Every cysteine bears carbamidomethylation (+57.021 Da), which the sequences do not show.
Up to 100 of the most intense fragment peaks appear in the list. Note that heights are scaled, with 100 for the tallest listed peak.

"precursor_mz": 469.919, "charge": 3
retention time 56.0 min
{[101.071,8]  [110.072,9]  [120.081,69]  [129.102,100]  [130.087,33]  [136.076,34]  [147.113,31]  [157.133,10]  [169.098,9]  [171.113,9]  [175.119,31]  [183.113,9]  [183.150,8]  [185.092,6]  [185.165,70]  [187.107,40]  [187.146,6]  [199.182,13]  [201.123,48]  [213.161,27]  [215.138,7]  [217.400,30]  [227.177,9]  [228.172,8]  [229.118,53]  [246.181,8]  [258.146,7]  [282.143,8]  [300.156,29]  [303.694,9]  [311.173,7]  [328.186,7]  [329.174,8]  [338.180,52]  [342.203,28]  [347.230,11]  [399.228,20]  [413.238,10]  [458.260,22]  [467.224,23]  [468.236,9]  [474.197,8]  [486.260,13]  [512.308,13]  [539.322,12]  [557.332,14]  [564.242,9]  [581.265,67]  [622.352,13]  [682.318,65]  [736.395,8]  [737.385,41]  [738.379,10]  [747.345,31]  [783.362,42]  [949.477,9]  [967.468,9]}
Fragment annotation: y1 +R 175.119, y2 +Y 338.180, y3 +E 467.224, y4 +N 581.265, y5 +T 682.318, y6 +T 783.362, y8 +AL 967.468, b2 +IV 213.161, b3 +E 342.203, b5 +VA 512.308, y4-17 564.242, y8-18 949.477, a2 185.165, internal-EVA-18 282.143, internal-EVA 300.156, internal-VEV 328.186, internal-EVAL 413.238, immonium Y 136.076
Best hit: IVEVALTTNEYR (near certain, 99%)
PTMs: none
Molecular formula: C62H102N16O21
Calculated monoisotopic mass: 1406.7405 Da
Matched intensity: 41%
Bonds covered: 10 of 11
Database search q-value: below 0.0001
Source protein: Glycerol dehydrogenase (IGS65_001785, A0AAX1K409)
Location: 329-340
Species: Streptococcus mutans
Measured neutral mass: 1406.735 Da
Order taken from the database: I1-V2

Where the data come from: Source organism: Streptococcus mutans serotype C. Conditions of this sample: material: cytoplasmic membrane; medium: Terleckyj defined medium; genotype: srtA deletion. Digestion enzyme: trypsin. The experiment used Q Exactive HF as its mass spectrometer.